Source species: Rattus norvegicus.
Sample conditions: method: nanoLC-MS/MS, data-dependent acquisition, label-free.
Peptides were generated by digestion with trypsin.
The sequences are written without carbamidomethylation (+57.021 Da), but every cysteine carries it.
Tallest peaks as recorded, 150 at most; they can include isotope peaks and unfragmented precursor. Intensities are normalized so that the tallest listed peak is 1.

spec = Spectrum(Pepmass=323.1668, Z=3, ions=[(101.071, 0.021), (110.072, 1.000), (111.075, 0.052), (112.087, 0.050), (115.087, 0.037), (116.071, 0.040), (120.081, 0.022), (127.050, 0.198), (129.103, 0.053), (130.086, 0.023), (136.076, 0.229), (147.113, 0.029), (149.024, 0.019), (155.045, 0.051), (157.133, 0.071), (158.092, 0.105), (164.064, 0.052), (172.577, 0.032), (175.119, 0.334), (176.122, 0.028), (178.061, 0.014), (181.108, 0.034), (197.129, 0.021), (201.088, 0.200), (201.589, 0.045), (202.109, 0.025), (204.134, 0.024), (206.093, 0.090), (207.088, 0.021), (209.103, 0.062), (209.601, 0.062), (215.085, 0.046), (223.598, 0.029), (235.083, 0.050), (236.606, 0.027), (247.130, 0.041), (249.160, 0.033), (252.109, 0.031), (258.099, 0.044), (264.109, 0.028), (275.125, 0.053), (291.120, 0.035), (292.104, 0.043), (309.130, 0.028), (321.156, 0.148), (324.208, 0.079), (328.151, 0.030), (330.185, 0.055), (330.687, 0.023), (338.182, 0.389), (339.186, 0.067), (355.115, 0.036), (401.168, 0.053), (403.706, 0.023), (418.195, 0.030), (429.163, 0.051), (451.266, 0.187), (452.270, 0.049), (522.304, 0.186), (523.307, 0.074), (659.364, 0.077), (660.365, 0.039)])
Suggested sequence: GNHHALYR (99%)
PTMs: none
Elemental formula: C42H62N16O11
Calculated mass: 966.4784 Da
Mass error: +0.2 ppm
Intensity explained: 70%
Bonds covered: 5 of 7
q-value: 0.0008
Protein: Protein S100-A8 (S100a8, P50115)
Location: 24-31
Organism: Rattus norvegicus
Neutral mass: 966.479 Da
Assignments: 175.119 y1, 338.182 y2, 451.266 y3, 522.304 y4, 659.364 y5, 330.185 y5++, 309.130 b3, 223.598 b4++, 158.092 y1-NH3, 321.156 y2-NH3, 155.045 b2-NH3, 291.120 b3-H2O, 292.104 b3-NH3, 429.163 b4-NH3, 215.085 b4-NH3++, 181.108 int(HA-CO), 209.103 int(HA), 247.130 int(HH-CO), 252.109 int(NH), 275.125 int(HH), 110.072 imm H, 112.087 imm R-NH3, 136.076 imm Y, 111.075 imm H M+1, 176.122 y1 M+1, 330.687 y5++ M+1, 339.186 y2 M+1, 452.270 y3 M+1, 523.307 y4 M+1, 660.365 y5 M+1